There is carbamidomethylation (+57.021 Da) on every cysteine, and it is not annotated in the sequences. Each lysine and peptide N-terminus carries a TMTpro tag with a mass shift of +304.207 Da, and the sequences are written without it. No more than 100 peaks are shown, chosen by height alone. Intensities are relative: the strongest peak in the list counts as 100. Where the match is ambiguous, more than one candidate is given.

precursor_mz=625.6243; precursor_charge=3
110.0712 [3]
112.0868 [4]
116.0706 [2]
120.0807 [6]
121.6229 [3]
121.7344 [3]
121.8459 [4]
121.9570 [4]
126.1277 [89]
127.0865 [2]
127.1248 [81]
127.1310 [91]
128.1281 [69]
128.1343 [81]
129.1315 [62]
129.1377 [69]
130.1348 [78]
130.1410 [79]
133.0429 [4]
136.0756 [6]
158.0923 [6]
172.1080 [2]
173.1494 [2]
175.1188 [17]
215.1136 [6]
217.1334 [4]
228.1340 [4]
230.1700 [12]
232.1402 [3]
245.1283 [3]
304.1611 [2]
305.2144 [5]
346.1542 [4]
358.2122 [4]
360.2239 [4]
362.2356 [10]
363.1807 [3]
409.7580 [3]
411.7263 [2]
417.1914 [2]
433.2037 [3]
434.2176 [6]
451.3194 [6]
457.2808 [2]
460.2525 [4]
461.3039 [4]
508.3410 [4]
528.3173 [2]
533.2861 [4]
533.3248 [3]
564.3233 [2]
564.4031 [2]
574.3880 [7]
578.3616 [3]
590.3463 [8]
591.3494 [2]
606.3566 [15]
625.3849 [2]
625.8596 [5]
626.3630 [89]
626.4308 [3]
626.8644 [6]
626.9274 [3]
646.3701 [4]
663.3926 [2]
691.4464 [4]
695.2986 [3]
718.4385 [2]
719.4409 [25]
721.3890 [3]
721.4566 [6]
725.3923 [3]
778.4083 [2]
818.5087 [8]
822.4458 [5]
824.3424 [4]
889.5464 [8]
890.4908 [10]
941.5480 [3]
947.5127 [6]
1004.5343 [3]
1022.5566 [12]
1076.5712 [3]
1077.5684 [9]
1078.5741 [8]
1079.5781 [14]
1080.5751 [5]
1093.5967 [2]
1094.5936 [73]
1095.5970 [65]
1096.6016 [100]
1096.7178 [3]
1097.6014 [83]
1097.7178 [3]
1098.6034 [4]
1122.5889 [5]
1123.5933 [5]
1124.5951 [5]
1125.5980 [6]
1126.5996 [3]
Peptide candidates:
1) LDGMGCLEFDEER | 0.90
Modifications: only the fixed ones; Molecular formula: C72[13C]7H124N18[15N]2O28S2; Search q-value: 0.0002; From protein: Core-binding factor subunit beta (CBFB, Q13951); Neutral mass: 1873.851 Da; Order not fixed by the main ion series: L1-D2, C6-L7, F9-D10
Peak labels: 112.0868 = imm R-NH3; 120.0807 = imm F; 126.1277 = reporter ion; 127.1248 = reporter ion; 127.1310 = reporter ion; 128.1281 = reporter ion; 128.1343 = reporter ion; 129.1315 = reporter ion; 129.1377 = reporter ion; 130.1348 = reporter ion; 130.1410 = reporter ion; 133.0429 = imm C(cam); 158.0923 = y1-NH3; 175.1188 = y1; 304.1611 = y2; 305.2144 = tag ion; 433.2037 = y3; 533.3248 = b2; 590.3463 = b3; 591.3494 = b3 iso1; 695.2986 = y5; 721.3890 = b4; 778.4083 = b5; 824.3424 = y6
Likely interfering peptide: GPFLVAMGR, charge 2, m/z 626.36; its peaks: 232.1402 = y2; 363.1807 = y3; 434.2176 = y4; 533.2861 = y5; 606.3566 = b3; 646.3701 = y6; 719.4409 = b4; 818.5087 = b5; 889.5464 = b6; 890.4908 = y8

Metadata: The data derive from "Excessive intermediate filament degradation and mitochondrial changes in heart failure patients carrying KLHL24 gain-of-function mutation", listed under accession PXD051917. The sample under study is from Homo sapiens. Cleavage enzyme: trypsin. The fragmentation method was HCD, and the measurements were made on Orbitrap Exploris 480.